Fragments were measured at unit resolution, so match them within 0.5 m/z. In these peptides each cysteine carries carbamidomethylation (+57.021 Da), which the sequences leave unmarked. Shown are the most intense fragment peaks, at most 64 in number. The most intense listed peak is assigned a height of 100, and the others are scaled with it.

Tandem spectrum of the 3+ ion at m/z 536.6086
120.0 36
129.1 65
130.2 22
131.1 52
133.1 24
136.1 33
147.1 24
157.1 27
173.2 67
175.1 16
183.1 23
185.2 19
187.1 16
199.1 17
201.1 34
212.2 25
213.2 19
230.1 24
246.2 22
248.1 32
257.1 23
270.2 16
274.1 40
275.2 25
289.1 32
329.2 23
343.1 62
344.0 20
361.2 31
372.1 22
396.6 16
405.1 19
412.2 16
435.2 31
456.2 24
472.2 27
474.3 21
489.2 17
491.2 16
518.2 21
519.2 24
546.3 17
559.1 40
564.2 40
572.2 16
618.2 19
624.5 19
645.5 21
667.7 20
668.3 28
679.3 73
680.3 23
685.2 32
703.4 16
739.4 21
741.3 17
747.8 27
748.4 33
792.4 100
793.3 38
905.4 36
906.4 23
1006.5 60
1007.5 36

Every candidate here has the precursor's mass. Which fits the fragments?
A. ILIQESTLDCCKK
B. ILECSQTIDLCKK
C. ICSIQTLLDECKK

C, peptide ICSIQTLLDECKK.

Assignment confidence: very high, 99%
Ion assignments: 147.1 y(1), 435.2 y(3), 564.2 y(4), 679.3 y(5), 792.4 y(6), 396.6 y(6)^2, 905.4 y(7), 1006.5 y(8), 624.5 y(10)^2, 668.3 y(11)^2, 747.8 y(12)^2, 274.1 b(2), 361.2 b(3), 474.3 b(4), 703.4 b(6), 246.2 a(2), 257.1 y(2)-H2O or b(2)-NH3, 343.1 b(3)-H2O or b(6)-H2O^2, 456.2 b(4)-H2O or b(8)-H2O^2, 680.3 y(5) 13C, 793.3 y(6) 13C, 906.4 y(7) 13C, 1007.5 y(8) 13C